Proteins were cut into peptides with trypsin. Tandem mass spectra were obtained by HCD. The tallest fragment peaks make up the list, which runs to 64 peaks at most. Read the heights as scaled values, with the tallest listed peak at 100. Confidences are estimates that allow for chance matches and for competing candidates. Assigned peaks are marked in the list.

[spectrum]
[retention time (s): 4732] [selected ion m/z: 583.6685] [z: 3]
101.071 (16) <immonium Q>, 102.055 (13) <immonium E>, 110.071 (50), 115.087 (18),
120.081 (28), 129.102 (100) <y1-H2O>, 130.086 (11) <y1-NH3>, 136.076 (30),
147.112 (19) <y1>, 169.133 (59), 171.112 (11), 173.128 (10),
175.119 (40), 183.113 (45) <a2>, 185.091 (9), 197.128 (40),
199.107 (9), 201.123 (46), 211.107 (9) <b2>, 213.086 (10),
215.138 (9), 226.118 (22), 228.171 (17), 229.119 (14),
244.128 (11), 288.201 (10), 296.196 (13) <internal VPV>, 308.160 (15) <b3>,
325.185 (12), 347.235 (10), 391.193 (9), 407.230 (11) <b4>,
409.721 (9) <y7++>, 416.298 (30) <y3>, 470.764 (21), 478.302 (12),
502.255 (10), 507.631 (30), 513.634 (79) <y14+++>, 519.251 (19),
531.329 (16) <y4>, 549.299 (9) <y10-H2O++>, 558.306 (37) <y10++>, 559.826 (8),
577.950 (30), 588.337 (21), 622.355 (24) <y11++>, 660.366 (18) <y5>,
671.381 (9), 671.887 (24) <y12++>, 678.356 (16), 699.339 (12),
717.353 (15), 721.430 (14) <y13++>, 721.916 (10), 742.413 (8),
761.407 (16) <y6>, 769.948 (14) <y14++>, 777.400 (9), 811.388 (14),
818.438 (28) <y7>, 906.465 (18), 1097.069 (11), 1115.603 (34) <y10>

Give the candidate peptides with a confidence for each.
(pyro)-QVPVVKPSLGTEDLRK (confidence 99%)